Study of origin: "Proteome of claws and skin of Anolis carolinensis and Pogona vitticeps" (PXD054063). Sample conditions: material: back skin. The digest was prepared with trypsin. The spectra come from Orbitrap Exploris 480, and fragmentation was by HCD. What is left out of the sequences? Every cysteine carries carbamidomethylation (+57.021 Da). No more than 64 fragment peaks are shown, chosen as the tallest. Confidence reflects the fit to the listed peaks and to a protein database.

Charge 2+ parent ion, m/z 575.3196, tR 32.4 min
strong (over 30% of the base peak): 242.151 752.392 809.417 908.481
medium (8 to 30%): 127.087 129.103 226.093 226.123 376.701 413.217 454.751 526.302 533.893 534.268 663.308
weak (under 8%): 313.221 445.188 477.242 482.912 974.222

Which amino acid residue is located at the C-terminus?
K, lysine.

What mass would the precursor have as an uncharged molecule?
1148.625 Da, i.e. (m/z − 1.00728) × 2.

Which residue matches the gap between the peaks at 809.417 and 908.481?
Gap 99.064: valine (V), residue mass 99.068.

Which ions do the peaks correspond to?
809.417 -> y7, 908.481 -> y8, 242.151 -> b3, 752.392 -> y6, 413.217 -> y3, 129.103 -> y1-H2O, 526.302 -> y4, 376.701 -> y6^2+, 454.751 -> y8^2+

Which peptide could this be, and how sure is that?
AGIVGPELHEK 0.99

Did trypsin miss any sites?
It has none.

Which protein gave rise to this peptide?
SH3 domain-containing protein (A0A803TC99, Anolis carolinensis), residues 3234 to 3244; the same sequence is also encoded elsewhere (other genes: 4).